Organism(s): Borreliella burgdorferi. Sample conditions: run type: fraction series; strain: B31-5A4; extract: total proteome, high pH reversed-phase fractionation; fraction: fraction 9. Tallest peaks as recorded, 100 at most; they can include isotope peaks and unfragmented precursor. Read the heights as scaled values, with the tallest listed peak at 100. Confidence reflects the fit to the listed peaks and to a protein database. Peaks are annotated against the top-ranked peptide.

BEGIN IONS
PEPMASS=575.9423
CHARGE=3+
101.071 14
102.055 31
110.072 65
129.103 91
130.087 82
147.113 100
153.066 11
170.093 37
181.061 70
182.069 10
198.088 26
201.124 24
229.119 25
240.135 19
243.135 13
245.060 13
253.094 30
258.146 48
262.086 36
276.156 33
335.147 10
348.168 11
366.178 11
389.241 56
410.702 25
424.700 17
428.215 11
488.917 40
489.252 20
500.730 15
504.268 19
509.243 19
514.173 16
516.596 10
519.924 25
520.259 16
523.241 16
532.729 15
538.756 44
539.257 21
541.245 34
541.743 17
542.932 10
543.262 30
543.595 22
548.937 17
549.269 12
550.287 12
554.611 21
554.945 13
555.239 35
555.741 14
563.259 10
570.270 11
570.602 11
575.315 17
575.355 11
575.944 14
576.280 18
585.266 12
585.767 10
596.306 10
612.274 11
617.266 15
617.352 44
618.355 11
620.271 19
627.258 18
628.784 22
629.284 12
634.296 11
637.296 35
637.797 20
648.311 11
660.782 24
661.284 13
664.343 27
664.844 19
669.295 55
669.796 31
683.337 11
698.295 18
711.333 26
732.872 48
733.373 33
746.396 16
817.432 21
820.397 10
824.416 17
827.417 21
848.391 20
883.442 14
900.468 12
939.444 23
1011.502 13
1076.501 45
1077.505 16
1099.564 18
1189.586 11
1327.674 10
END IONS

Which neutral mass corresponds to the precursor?
Applying (m/z − 1.00728) × 3 yields 1724.805 Da.

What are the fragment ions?
147.113 y1, 276.156 y2, 389.241 y3, 617.352 y5, 746.396 y6, 229.119 b2, 555.239 b9^2, 669.295 b11^2, 129.103 y1-18, 130.087 y1-17, 258.146 y2-18, 660.782 b11-17^2, 201.124 a2, 570.270 precursor-17^3, 575.944 precursor^3, 102.055 immonium E, 110.072 immonium H, 555.741 b9^2+i, 570.602 precursor-17^3+i, 576.280 precursor^3+i, 618.355 y5+i, 661.284 b11-17^2+i, 669.796 b11^2+i

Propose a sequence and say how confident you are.
DIEEENLHEN(+0.98)ILEK
Est. probability: 98%

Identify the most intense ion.
m/z: 147.113 | Ion: y1 | Description: the last residue (K), charge 1+

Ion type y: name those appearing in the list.
y1, y2, y3, y5 and y6.